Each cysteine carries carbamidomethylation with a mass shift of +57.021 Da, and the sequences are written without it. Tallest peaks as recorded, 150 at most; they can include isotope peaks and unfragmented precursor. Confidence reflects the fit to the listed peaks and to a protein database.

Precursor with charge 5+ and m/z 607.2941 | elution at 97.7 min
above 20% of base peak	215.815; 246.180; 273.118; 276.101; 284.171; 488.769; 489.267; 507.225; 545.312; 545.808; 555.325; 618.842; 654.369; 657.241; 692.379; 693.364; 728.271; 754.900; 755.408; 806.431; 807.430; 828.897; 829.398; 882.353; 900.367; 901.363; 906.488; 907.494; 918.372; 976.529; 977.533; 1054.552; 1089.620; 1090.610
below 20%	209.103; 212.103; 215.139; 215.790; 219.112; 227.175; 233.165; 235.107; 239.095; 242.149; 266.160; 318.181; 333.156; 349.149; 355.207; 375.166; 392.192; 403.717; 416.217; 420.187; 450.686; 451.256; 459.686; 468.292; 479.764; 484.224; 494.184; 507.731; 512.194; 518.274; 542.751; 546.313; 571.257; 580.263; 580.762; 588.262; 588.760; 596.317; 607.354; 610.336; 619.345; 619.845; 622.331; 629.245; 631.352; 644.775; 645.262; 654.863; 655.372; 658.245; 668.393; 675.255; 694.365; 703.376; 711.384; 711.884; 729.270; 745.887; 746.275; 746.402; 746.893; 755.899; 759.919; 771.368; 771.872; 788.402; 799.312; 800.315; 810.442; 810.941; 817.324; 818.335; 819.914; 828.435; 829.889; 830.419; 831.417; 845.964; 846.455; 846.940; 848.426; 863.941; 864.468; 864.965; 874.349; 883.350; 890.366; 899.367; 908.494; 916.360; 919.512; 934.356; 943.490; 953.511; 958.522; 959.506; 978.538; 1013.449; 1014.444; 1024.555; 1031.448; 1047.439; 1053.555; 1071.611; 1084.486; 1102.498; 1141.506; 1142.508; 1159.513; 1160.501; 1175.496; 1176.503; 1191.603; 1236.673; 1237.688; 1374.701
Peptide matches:
- ENMHYAATLAGM(ox)AFSNAFLGINHSLAHK | 0.99
PTMs: oxidation on M12; Calculated mass: 3031.4433 Da; Precursor error: -3.0 ppm; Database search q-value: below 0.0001; Organism: Streptococcus mutans; Precursor neutral mass: 3031.434 Da; Order taken from the database: E1-H4, H27-K28
Peak assignments: int. AH at 209.103 | int. TL at 215.139 | int. AF at 219.112 | int. YA at 235.107 | int. LAG at 242.149 | y2-18 at 266.160 | int. SNA at 273.118 | int. AGM(ox) at 276.101 | y2 at 284.171 | int. FLG at 318.181 | int. NAF at 333.156 | int. FSN at 349.149 | y3 at 355.207 | y7^2 at 403.717 | int. AFSN at 420.187 | b8-18^2 at 450.686 | y8-18^2 at 451.256 | b8^2 at 459.686 | y4 at 468.292 | y9-18^2 at 479.764 | y9^2 at 488.769 | y9^2 isotope at 489.267 | b4-18 at 494.184 | b9-18^2 at 507.225 | b9-18^2 isotope at 507.731 | b4 at 512.194 | b10-18^2 at 542.751 | y10^2 at 545.312 | y5 at 555.325 | b11-18^2 at 571.257 | b11^2 at 580.263 | b11^2 isotope at 580.762 | y11-17^2 at 610.336 | y11^2 at 618.842 | y11^2 isotope at 619.345 | y11^2 2nd isotope at 619.845 | b12-18^2 at 644.775 | b12-17^2 at 645.262 | y12^2 at 654.369 | b5-18 at 657.241 | b5-18 isotope at 658.245 | b5 at 675.255 | y6 at 692.379 | y13^2 at 711.384 | y13^2 isotope at 711.884 | b6-18 at 728.271 | b6-18 isotope at 729.270 | y14-18^2 at 745.887 | y14^2 at 754.900 | y14^2 isotope at 755.408 | y7-18 at 788.402 | b7-18 at 799.312 | b7-18 isotope at 800.315 | y7 at 806.431 | y7 isotope at 807.430 | b7 at 817.324 | y15-17^2 at 819.914 | y15^2 at 828.435 | y16^2 at 863.941 | b17-17^2 at 890.366 | b8-18 at 900.367 | b8-18 isotope at 901.363 | b8 at 918.372 | y8 at 919.512 | y9-18 at 958.522 | y9-17 at 959.506 | y9 at 976.529 | y9 isotope at 977.533 | y9 2nd isotope at 978.538 | b9-18 at 1013.449 | b9-18 isotope at 1014.444 | b9 at 1031.448 | y10-18 at 1071.611 | b10-18 at 1084.486 | y10 at 1089.620 | b10 at 1102.498 | b11-18 at 1141.506 | b11-18 isotope at 1142.508 | b11 at 1159.513 | y11 at 1236.673

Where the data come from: This sample is of Streptococcus mutans serotype C origin. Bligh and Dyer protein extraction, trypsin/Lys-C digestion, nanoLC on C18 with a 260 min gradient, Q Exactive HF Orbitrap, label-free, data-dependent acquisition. Sample details: material: cytoplasmic membrane; medium: Terleckyj defined medium; genotype: srtA deletion. The proteins underwent trypsin digestion. Which instrument? Q Exactive HF.